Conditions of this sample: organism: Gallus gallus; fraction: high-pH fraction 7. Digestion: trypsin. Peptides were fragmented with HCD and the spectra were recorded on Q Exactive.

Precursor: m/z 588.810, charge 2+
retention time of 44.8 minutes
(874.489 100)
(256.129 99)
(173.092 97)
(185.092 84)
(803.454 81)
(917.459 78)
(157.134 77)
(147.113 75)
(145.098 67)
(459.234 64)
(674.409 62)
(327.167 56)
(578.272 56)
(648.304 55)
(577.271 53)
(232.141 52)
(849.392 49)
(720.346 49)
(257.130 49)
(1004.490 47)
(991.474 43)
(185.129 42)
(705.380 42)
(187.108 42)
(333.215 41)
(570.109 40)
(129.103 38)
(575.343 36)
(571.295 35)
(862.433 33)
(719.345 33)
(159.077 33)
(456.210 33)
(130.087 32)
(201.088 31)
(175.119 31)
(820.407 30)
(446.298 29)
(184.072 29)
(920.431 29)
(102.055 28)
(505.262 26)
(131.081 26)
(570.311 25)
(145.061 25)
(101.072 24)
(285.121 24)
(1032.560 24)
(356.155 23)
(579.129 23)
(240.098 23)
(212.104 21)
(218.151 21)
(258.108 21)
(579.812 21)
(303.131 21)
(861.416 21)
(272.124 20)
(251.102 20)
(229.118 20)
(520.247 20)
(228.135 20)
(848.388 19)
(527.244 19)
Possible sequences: {"GSGTAEVELK[+58.0055]K": "leaning"}
Matched peaks: imm(E) (102.055), y1-H2O (129.103), y1-NH3 (130.087), b2 (145.061), y1 (147.113), b3-H2O (184.072), b4-H2O (285.121), b4 (303.131), y2 (333.215), b5-H2O (356.155), y3 (446.298), y4 (575.343), y5 (674.409), y6 (803.454), y7 (874.489), y9 (1032.560)